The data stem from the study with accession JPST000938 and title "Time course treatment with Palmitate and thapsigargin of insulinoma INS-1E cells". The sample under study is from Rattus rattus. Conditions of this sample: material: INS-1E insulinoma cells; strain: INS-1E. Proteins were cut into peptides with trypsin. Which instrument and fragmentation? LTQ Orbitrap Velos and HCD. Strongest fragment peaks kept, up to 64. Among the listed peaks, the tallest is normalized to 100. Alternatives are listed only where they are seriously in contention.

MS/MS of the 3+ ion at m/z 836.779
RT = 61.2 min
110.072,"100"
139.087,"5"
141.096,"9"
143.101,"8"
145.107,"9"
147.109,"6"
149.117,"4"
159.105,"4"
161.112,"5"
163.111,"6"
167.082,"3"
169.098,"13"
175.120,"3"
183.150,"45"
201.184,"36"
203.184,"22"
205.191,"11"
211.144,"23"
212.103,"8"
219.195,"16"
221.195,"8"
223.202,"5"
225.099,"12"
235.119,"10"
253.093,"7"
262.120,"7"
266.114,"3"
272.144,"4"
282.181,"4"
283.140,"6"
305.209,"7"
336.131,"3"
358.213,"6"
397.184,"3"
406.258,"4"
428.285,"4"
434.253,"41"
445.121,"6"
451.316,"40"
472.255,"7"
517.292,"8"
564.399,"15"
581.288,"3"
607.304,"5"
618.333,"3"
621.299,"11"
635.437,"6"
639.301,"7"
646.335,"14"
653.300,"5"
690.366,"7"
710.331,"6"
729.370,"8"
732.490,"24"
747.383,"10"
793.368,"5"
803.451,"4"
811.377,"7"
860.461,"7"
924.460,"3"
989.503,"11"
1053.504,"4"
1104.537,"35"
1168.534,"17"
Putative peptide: (+304.21)-EM(+15.99)ETLEDHPIFNPAIK(+304.21)
Probability correct: 99%
Monoisotopic mass: 2507.3191 Da
Bonds covered: 12 of 15
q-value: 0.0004
Source protein: ATP-dependent RNA helicase DHX29 (Dhx29, D3ZHW0)
Residues: 301-316
Precursor neutral mass: 2507.315 Da
Residues whose order the peaks leave open: P9-N12
Peak identities: [(110.072, "immonium H"), (282.181, "internal-PAI"), (283.140, "internal-NPA"), (305.209, "cleaved tag"), (358.213, "internal-PIF"), (406.258, "a1"), (434.253, "b1"), (451.316, "y1"), (472.255, "internal-PIFN"), (517.292, "b2-CH4SO"), (564.399, "y2"), (581.288, "b2"), (635.437, "y3"), (646.335, "b3-CH4SO"), (653.300, "b8 2+"), (710.331, "b3"), (732.490, "y4"), (747.383, "b4-CH4SO"), (793.368, "b4-H2O"), (811.377, "b4"), (860.461, "b5-CH4SO"), (924.460, "b5"), (989.503, "b6-CH4SO"), (1053.504, "b6"), (1104.537, "b7-CH4SO"), (1168.534, "b7")]